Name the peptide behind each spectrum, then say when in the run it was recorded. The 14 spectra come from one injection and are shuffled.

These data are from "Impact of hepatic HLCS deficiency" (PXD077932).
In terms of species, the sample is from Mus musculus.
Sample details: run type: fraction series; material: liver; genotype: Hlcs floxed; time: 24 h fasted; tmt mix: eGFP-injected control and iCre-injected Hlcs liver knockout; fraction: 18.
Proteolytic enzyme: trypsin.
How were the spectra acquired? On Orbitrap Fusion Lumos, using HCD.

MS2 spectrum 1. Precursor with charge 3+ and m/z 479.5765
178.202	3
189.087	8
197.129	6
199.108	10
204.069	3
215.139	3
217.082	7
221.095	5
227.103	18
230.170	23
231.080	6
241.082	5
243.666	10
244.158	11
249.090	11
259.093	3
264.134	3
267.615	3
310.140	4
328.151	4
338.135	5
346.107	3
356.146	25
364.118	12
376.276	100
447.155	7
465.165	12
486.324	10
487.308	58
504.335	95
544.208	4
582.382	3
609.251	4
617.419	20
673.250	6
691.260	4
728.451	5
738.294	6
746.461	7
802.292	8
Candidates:
1. SEM[Oxidation]TPEELQK[TMT6plex] - high, 99%
Ions assigned: 189.087: a2; 199.108: internal-TP; 217.082: b2; 221.095: internal-M[Oxidation]T-CO; 227.103: internal-PE; 230.170: intact tag; 231.080: internal-M[Oxidation]T-H2O; 241.082: internal-EE-H2O; 244.158: y2-NH3^2; 249.090: internal-M[Oxidation]T; 259.093: internal-EE; 310.140: internal-TPE-H2O; 328.151: internal-TPE; 338.135: internal-PEE-H2O; 346.107: b3-H2O; 356.146: internal-PEE; 364.118: b3; 376.276: y1; 447.155: b4-H2O; 465.165: b4; 486.324: y2-H2O; 487.308: y2-NH3; 504.335: y2; 544.208: b5-H2O; 617.419: y3; 673.250: b6-H2O; 691.260: b6; 728.451: y4-H2O; 746.461: y4; 802.292: b7-H2O
Recorded at 32.3 min

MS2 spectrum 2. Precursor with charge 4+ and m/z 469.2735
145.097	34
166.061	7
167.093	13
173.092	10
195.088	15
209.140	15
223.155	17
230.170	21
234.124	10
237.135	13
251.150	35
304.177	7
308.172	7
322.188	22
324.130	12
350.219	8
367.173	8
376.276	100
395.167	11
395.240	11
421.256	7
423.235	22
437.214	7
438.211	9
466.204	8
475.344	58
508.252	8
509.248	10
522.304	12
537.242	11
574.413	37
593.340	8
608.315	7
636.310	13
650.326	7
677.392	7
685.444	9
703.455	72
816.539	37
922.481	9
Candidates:
1. TALHVAAAEGHIEVVK[TMT6plex] - high, 99%
Ions assigned: 145.097: a2; 167.093: internal-GH-CO; 173.092: b2; 195.088: internal-GH; 209.140: internal-HV-CO; 223.155: internal-LH-CO; 230.170: intact tag; 237.135: internal-HV; 251.150: internal-LH; 308.172: internal-HVA; 322.188: internal-ALH; 324.130: internal-EGH; 350.219: internal-LHV; 376.276: y1; 395.167: internal-AEGH; 395.240: a4; 421.256: internal-ALHV; 423.235: b4; 437.214: internal-EGHI; 475.344: y2; 522.304: b5; 574.413: y3; 593.340: b6; 685.444: y4-H2O; 703.455: y4; 816.539: y5
Recorded at 47.8 min

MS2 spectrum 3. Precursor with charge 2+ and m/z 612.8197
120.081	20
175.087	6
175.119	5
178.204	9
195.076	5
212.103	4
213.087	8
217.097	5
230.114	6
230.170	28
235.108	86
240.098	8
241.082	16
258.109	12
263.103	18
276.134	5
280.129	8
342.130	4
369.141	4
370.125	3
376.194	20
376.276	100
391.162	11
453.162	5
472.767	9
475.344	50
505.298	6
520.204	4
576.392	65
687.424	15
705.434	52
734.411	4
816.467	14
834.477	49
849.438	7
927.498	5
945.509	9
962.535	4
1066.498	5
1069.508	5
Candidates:
1. DFQEETVK[TMT6plex] - high, 99%
Ions assigned: 120.081: imm(F); 230.114: internal-QE-CO; 230.170: intact tag; 235.108: a2; 240.098: internal-QE-H2O; 258.109: internal-QE; 263.103: b2; 276.134: internal-FQ; 376.276: y1; 391.162: b3; 472.767: y6-H2O^2; 475.344: y2; 520.204: b4; 576.392: y3; 687.424: y4-H2O; 705.434: y4; 816.467: y5-H2O; 834.477: y5; 945.509: y6-NH3; 962.535: y6
Recorded at 36.8 min

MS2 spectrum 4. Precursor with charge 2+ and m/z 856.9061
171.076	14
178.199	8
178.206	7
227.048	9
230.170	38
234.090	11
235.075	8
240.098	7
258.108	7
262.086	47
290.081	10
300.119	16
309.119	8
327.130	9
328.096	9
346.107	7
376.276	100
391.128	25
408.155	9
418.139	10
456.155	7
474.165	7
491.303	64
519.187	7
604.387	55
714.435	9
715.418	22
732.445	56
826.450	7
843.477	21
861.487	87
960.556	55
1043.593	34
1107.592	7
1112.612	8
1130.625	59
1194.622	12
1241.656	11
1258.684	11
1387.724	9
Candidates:
1. TC[Carbamidomethyl]EQSM[Oxidation]VEQLDK[TMT6plex] - high, 99%
Ions assigned: 230.170: intact tag; 234.090: a2; 235.075: internal-SM[Oxidation]; 240.098: internal-EQ-H2O; 258.108: internal-EQ; 262.086: b2; 290.081: internal-C[Carbamidomethyl]E; 376.276: y1; 391.128: b3; 418.139: internal-C[Carbamidomethyl]EQ; 491.303: y2; 519.187: b4; 604.387: y3; 714.435: y4-H2O; 715.418: y4-NH3; 732.445: y4; 843.477: y5-H2O; 861.487: y5; 960.556: y6; 1043.593: y7-CH4SO; 1107.592: y7; 1130.625: y8-CH4SO; 1194.622: y8; 1258.684: y9-CH4SO; 1387.724: y10-CH4SO
Recorded at 34.7 min

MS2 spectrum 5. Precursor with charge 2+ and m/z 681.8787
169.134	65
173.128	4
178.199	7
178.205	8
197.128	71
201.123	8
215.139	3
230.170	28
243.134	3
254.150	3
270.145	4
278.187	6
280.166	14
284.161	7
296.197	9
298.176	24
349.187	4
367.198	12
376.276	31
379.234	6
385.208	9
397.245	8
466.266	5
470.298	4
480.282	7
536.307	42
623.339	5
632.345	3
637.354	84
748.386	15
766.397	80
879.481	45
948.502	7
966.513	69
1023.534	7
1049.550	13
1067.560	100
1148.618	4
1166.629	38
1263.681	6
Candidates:
1. VPVTSLETC[Carbamidomethyl]K[TMT6plex] - high, 99%
Ions assigned: 169.134: a2; 173.128: internal-VT-CO; 197.128: b2; 201.123: internal-VT; 215.139: internal-LE-CO; 230.170: intact tag; 243.134: internal-LE; 278.187: b3-H2O; 280.166: internal-PVT-H2O; 296.197: b3; 298.176: internal-PVT; 376.276: y1; 379.234: b4-H2O; 385.208: internal-PVTS; 397.245: b4; 466.266: b5-H2O; 536.307: y2; 623.339: y9-H2O^2; 632.345: y9^2; 637.354: y3; 748.386: y4-H2O; 766.397: y4; 879.481: y5; 948.502: y6-H2O; 966.513: y6; 1049.550: y7-H2O; 1067.560: y7; 1148.618: y8-H2O; 1166.629: y8; 1263.681: y9
Recorded at 39.4 min

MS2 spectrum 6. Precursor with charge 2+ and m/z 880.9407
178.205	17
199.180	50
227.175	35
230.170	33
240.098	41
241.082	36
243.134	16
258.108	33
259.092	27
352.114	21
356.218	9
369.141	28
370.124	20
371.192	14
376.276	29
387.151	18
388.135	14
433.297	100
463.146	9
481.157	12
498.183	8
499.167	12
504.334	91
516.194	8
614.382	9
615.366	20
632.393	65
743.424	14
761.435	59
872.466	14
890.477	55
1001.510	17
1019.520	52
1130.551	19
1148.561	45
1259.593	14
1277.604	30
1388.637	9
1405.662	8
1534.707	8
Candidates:
1. ILEQEEEEEQAGK[TMT6plex] - high, 99%
Ions assigned: 199.180: a2; 227.175: b2; 230.170: intact tag; 240.098: internal-EQ-H2O; 241.082: internal-EE-H2O; 243.134: internal-LE; 258.108: internal-EQ; 259.092: internal-EE; 356.218: b3; 369.141: internal-EQE-H2O; 370.124: internal-EEE-H2O; 371.192: internal-LEQ; 376.276: y1; 387.151: internal-EQE; 388.135: internal-EEE; 433.297: y2; 504.334: y3; 516.194: internal-EQEE; 614.382: y4-H2O; 615.366: y4-NH3; 632.393: y4; 743.424: y5-H2O; 761.435: y5; 872.466: y6-H2O; 890.477: y6; 1001.510: y7-H2O; 1019.520: y7; 1130.551: y8-H2O; 1148.561: y8; 1259.593: y9-H2O; 1277.604: y9; 1388.637: y10-NH3; 1405.662: y10; 1534.707: y11
Recorded at 35.8 min

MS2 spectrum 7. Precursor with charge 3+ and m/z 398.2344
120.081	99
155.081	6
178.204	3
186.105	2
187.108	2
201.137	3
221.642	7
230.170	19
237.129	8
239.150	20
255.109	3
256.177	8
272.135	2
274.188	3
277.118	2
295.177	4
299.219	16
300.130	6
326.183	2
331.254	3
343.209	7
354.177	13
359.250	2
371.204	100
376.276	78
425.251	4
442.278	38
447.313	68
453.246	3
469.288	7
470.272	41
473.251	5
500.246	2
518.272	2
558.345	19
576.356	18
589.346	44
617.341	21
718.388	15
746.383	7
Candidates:
1. VRDVFEAK[TMT6plex] - high, 99%
Ions assigned: 120.081: b2-NH3^2; 186.105: b3^2; 230.170: intact tag; 239.150: b2-NH3; 256.177: b2; 272.135: internal-RD; 277.118: internal-FE; 343.209: a3; 354.177: b3-NH3; 359.250: y1-NH3; 371.204: b3; 376.276: y1; 442.278: a4; 447.313: y2; 453.246: b4-NH3; 470.272: b4; 518.272: internal-RDVF; 558.345: y3-H2O; 576.356: y3; 589.346: a5; 617.341: b5; 718.388: a6; 746.383: b6
Recorded at 35.7 min

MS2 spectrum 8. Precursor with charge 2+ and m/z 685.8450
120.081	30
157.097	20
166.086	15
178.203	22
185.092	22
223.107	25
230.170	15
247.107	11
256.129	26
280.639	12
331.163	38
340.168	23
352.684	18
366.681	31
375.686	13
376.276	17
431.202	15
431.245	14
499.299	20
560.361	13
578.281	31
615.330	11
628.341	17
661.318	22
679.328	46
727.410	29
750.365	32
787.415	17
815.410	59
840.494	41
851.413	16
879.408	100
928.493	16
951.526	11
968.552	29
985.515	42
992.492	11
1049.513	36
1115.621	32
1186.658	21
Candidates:
1. [TMT6plex]-GGSM[Oxidation]TAELGVGF - high, 99%
Ions assigned: 120.081: imm(F); 166.086: y1; 223.107: y2; 230.170: intact tag; 431.245: b3; 578.281: b4; 615.330: b5-CH4SO; 661.318: b5-H2O; 679.328: b5; 750.365: b6; 815.410: b7-CH4SO; 851.413: a7; 879.408: b7; 928.493: b8-CH4SO; 985.515: b9-CH4SO; 992.492: b8; 1049.513: b9
Recorded at 61.4 min

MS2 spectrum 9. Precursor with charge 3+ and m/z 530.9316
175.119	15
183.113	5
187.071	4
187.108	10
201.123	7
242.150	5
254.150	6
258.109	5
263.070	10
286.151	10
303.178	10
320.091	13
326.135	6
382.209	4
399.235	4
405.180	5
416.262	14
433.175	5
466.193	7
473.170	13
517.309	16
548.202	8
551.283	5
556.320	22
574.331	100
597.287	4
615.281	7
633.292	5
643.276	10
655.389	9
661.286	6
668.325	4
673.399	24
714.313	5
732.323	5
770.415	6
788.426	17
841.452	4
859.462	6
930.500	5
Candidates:
1. EVDM[Oxidation]GLAADVGTLQR - high, 99%
Ions assigned: 175.119: y1; 187.071: internal-AD; 201.123: a2; 242.150: internal-LQ; 258.109: internal-AAD; 263.070: internal-DM[Oxidation]; 286.151: y2-NH3; 303.178: y2; 320.091: internal-DM[Oxidation]G; 326.135: b3-H2O; 399.235: y3-NH3; 416.262: y3; 433.175: internal-DM[Oxidation]GL; 473.170: b4-H2O; 517.309: y4; 548.202: b5; 556.320: y5-H2O; 574.331: y5; 597.287: b6-CH4SO; 633.292: a6; 643.276: b6-H2O; 655.389: y6-H2O; 661.286: b6; 668.325: b7-CH4SO; 673.399: y6; 714.313: b7-H2O; 732.323: b7; 770.415: y7-H2O; 788.426: y7; 841.452: y8-H2O; 859.462: y8; 930.500: y9
Recorded at 52.3 min

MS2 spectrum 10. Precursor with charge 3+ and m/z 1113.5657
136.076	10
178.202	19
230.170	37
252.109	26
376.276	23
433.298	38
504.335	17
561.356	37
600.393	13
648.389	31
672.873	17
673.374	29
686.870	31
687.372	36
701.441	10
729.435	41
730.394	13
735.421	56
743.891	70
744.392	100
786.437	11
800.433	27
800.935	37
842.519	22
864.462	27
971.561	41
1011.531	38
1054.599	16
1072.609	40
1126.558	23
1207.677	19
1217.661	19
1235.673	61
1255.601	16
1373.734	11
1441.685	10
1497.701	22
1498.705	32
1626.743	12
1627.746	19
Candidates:
1. LEK[TMT6plex]EIETYHNLLEGGQEDFESSGAGK[TMT6plex] - high, 99%
Ions assigned: 136.076: imm(Y); 230.170: intact tag; 252.109: internal-HN; 376.276: y1; 433.298: y2; 504.335: y3; 561.356: y4; 600.393: b3; 648.389: y5; 686.870: b9^2; 687.372: b9^2 M+1; 701.441: a4; 729.435: b4; 735.421: y6; 743.891: b10^2; 744.392: b10^2 M+1; 800.433: b11^2; 800.935: b11^2 M+1; 842.519: b5; 864.462: y7; 971.561: b6; 1011.531: y8; 1054.599: b7-H2O; 1072.609: b7; 1126.558: y9; 1207.677: a8; 1217.661: b8-H2O; 1235.673: b8; 1255.601: y10; 1497.701: y13; 1498.705: y13 M+1; 1626.743: y14; 1627.746: y14 M+1
Recorded at 61.1 min

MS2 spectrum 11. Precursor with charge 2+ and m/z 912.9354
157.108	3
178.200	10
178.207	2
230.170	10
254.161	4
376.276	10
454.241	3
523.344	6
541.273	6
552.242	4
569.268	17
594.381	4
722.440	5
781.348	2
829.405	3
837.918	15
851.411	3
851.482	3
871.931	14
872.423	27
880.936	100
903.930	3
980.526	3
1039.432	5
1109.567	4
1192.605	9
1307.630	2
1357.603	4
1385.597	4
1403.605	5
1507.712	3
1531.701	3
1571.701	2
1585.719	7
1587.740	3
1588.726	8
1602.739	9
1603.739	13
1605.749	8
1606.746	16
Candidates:
1. RPAEDM[Oxidation]EEEQAFK[TMT6plex] - high, 99%
Ions assigned: 230.170: intact tag; 254.161: b2; 376.276: y1; 454.241: b4; 523.344: y2; 541.273: a5; 552.242: b5-NH3; 569.268: b5; 594.381: y3; 722.440: y4; 781.348: b7-CH4SO; 851.482: y5; 880.936: parent-CH4SO^2; 903.930: parent-H2O^2; 980.526: y6; 1039.432: b9-CH4SO; 1109.567: y7; 1192.605: y8-CH4SO; 1307.630: y9-CH4SO; 1385.597: b12-CH4SO; 1507.712: y11-CH4SO; 1571.701: y11
Recorded at 31.0 min

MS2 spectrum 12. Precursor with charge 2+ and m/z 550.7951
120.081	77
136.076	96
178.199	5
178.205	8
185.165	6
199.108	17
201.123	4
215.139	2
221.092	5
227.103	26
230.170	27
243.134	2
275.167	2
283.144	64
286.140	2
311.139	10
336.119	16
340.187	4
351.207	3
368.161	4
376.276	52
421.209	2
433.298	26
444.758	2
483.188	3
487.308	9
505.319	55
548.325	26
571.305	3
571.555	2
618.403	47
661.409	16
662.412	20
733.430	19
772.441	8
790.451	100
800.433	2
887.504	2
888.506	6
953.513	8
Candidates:
1. FYGDLEK[TMT6plex] - high, 99%
Ions assigned: 120.081: imm(F); 136.076: imm(Y); 215.139: internal-LE-CO; 221.092: internal-YG; 230.170: intact tag; 243.134: internal-LE; 283.144: a2; 286.140: internal-GDL; 311.139: b2; 336.119: internal-YGD; 368.161: b3; 376.276: y1; 483.188: b4; 487.308: y2-H2O; 505.319: y2; 618.403: y3; 733.430: y4; 772.441: y5-H2O; 790.451: y5; 953.513: y6
Recorded at 46.2 min

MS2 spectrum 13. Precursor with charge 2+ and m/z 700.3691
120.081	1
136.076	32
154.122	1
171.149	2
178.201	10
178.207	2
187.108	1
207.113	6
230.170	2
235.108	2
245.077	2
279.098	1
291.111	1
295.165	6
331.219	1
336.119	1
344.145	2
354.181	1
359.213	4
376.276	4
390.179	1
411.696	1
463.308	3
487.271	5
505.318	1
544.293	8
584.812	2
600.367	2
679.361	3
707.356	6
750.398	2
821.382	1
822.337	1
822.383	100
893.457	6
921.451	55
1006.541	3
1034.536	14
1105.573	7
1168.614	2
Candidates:
1. [TMT6plex]-EQGYDVIAYL - high, 99%
Ions assigned: 136.076: imm(Y); 207.113: internal-AY-CO; 230.170: intact tag; 235.108: internal-AY; 279.098: internal-YD; 295.165: y2; 331.219: a1; 336.119: internal-GYD; 359.213: b1; 487.271: b2; 544.293: b3; 679.361: a4; 707.356: b4; 822.383: b5; 893.457: a6; 921.451: b6; 1006.541: a7; 1034.536: b7; 1105.573: b8
Recorded at 73.7 min

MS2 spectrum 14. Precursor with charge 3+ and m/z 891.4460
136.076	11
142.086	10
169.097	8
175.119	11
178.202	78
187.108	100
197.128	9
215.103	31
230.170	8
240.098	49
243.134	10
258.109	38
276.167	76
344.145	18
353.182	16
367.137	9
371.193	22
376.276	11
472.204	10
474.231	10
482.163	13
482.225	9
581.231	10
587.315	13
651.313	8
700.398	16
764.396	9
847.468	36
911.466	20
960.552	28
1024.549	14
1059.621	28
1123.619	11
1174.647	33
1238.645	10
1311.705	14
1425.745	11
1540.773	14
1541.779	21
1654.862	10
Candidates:
1. DVEQLEQLIDNHDVIFLLM[Oxidation]DTR - high, 99%
Ions assigned: 175.119: y1; 187.108: a2; 215.103: b2; 276.167: y2; 344.145: b3; 353.182: internal-EQL-H2O; 367.137: internal-DNH; 371.193: internal-EQL; 472.204: b4; 474.231: y4-CH4SO; 482.163: internal-DNHD; 587.315: y5-CH4SO; 651.313: y5; 700.398: y6-CH4SO; 764.396: y6; 847.468: y7-CH4SO; 911.466: y7; 960.552: y8-CH4SO; 1024.549: y8; 1059.621: y9-CH4SO; 1123.619: y9; 1174.647: y10-CH4SO; 1238.645: y10; 1311.705: y11-CH4SO; 1425.745: y12-CH4SO; 1540.773: y13-CH4SO; 1541.779: y13-CH4SO M+1
Recorded at 79.6 min